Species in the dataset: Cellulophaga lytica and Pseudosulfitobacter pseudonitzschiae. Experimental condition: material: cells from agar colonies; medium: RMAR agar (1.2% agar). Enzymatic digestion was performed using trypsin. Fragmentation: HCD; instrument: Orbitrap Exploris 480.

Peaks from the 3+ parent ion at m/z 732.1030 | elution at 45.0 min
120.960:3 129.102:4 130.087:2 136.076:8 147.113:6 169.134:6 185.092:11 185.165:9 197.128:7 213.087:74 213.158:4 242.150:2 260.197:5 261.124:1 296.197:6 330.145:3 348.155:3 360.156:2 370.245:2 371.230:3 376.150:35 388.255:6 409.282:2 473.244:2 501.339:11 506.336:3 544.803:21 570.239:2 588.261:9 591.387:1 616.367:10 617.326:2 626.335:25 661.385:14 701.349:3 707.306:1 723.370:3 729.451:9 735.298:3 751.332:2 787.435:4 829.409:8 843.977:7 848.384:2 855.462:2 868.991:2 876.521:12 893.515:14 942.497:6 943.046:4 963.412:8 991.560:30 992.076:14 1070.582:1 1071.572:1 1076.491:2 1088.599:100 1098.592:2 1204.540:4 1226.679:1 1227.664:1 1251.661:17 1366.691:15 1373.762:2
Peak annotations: 129.102 is y1-H2O; 130.087 is y1-NH3; 147.113 is y1; 185.165 is a2; 213.158 is b2; 409.282 is b4; 506.336 is y4; 661.385 is y17+++; 787.435 is y13++; 843.977 is y14++; 855.462 is y7; 893.515 is y15++; 943.046 is y16++; 1098.592 is y9; 1226.679 is y10
Call: VLPVVITVFKDKSFDFIVK
Probability: 0.98
Calculated mass: 2193.2813 Da | Share of listed intensity explained: 13% | Measured neutral mass: 2193.287 Da